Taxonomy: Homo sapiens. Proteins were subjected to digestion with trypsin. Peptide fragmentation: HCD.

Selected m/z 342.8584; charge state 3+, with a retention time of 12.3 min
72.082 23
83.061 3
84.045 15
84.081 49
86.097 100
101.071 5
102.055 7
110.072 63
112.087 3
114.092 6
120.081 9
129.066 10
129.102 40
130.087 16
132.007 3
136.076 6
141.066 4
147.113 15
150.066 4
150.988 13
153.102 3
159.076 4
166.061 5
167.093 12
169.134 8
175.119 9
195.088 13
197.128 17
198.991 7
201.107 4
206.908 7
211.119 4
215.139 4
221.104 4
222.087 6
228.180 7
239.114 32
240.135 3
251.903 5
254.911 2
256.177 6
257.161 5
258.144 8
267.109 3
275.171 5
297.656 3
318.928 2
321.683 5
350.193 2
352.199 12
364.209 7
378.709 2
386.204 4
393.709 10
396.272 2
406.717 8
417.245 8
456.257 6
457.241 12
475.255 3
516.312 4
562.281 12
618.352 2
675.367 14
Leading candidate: ITHISAEQK [confident, 99%]
Formula: C44H75N13O15
Calculated monoisotopic mass: 1025.5506 Da
Share of listed intensity explained: 66%
Source protein: Carbohydrate-responsive element-binding protein (MLXIPL, Q9NP71)
Protein positions: 652-660
Observed mass: 1025.553 Da
Residues whose order the peaks leave open: A6-E7
Explained peaks: 147.113 y1, 275.171 y2, 475.255 y4, 562.281 y5, 675.367 y6, 406.717 y7^2, 457.241 y8^2, 215.139 b2, 352.199 b3, 129.102 y1-18, 130.087 y1-17, 257.161 y2-18, 258.144 y2-17, 386.204 y3-18, 197.128 b2-18, 141.066 int SA-18, 159.076 int SA, 211.119 int TH-28, 221.104 int TH-18, 239.114 int TH, 84.045 immonium E-18, 84.081 immonium K-17, 86.097 immonium L/I, 101.071 immonium Q, 102.055 immonium E, 110.072 immonium H